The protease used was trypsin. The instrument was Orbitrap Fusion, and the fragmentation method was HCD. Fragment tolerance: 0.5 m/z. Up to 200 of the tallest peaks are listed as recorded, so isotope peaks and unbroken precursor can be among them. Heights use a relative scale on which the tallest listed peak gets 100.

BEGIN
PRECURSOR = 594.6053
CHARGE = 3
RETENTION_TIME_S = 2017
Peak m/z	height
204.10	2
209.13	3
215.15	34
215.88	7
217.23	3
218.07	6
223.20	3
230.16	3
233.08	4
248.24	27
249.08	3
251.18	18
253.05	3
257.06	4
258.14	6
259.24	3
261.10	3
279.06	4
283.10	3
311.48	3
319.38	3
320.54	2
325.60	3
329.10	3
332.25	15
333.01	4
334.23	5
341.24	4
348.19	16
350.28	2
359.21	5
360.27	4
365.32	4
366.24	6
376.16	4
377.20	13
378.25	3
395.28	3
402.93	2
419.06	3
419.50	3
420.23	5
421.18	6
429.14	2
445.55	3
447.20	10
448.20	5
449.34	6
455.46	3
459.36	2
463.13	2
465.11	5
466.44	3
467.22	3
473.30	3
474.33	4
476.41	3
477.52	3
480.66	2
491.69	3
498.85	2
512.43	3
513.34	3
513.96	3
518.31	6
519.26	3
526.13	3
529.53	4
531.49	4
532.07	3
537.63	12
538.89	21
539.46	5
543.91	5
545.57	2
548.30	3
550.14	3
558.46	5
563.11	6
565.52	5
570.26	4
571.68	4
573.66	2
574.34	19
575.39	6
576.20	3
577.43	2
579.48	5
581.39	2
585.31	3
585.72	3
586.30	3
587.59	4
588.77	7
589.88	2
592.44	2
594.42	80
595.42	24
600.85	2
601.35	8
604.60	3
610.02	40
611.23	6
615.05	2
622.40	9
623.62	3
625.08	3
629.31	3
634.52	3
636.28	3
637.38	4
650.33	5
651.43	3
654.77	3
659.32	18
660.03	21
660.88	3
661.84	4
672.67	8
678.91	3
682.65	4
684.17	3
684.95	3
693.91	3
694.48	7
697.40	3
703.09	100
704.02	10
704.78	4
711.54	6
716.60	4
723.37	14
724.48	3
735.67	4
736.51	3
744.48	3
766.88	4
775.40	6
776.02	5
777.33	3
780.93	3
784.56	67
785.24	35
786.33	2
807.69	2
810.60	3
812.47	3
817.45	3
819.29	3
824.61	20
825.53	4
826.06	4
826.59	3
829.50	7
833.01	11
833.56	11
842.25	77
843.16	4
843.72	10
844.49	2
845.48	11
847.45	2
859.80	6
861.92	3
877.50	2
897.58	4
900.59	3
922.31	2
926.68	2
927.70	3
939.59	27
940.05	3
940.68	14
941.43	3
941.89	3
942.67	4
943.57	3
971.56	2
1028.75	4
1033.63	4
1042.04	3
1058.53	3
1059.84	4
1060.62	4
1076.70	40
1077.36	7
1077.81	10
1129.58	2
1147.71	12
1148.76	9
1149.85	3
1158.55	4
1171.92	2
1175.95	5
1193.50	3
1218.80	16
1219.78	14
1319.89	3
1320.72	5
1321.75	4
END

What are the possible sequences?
{"VDYSVAAHDTTGGMETK": "99%"}

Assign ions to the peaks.
- 215.15: b2
- 248.24: y2
- 377.20: y3
- 447.20: b4-H2O
- 538.89: y10²⁺
- 574.34: y11²⁺
- 610.02: y12²⁺
- 622.40: y6
- 659.32: y13²⁺
- 703.09: y14²⁺
- 723.37: y7
- 724.48: y7+i
- 784.56: y15²⁺
- 824.61: y8
- 833.01: y16-H2O²⁺
- 842.25: y16²⁺
- 843.72: b8
- 939.59: y9
- 1076.70: y10
- 1147.71: y11
- 1148.76: y11+i
- 1218.80: y12
- 1219.78: y12+i